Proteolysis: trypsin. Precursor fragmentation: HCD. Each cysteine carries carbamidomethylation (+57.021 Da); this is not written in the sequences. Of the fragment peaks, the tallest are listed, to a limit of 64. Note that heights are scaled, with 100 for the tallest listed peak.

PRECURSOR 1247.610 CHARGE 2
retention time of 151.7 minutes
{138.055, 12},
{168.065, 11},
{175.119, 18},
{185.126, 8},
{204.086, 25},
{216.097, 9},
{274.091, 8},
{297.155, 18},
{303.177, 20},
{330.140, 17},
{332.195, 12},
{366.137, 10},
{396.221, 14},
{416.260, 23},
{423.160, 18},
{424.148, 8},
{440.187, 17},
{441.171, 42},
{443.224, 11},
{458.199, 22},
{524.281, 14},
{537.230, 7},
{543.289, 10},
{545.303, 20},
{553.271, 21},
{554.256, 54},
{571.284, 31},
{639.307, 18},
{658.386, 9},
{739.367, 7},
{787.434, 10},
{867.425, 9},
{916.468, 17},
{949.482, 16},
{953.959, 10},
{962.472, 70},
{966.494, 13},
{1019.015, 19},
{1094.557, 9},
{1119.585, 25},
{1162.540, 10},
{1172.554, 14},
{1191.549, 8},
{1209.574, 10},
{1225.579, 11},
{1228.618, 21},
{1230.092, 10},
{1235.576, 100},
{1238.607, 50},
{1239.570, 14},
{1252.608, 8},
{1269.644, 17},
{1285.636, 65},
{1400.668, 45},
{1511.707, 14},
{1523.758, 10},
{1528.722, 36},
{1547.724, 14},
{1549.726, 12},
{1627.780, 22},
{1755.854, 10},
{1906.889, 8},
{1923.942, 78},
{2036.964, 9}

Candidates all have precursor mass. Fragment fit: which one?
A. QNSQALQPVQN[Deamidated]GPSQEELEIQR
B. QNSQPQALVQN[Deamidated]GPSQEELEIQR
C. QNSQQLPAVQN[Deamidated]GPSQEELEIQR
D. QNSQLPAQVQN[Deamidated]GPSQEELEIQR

Chosen: D (QNSQLPAQVQN[Deamidated]GPSQEELEIQR).

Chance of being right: 99%
Ion assignments: y17 (1923.942) | y17(2+) (962.472) | y11 (1285.636) | b5-NH3 (554.256) | prec-H2O(2+) (1238.607) | y12 (1400.668) | b4-NH3 (441.171) | y13 (1528.722) | b5 (571.284) | y3 (416.260) | y14 (1627.780) | b4 (458.199) | y10 (1228.618) | b5-H2O (553.271) | y2 (303.177) | y4 (545.303) | y18(2+) (1019.015) | internal PAQ (297.155) | internal PAQVQN[Deamidated] (639.307) | y1 (175.119) | b3 (330.140) | b4-H2O (440.187) | y7 (916.468) | b9-NH3 (949.482) | internal PAQV (396.221) | y13-NH3 (1511.707) | internal PAQVQ (524.281) | b9 (966.494) | internal NSQL (443.224) | y17-NH3(2+) (953.959) | b11 (1209.574) | a5 (543.289) | y6 (787.434) | y15 (1755.854) | b10 (1094.557) | y5 (658.386) | b8 (867.425) | internal SQ (216.097) | y17-NH3 (1906.889) | b7 (739.367)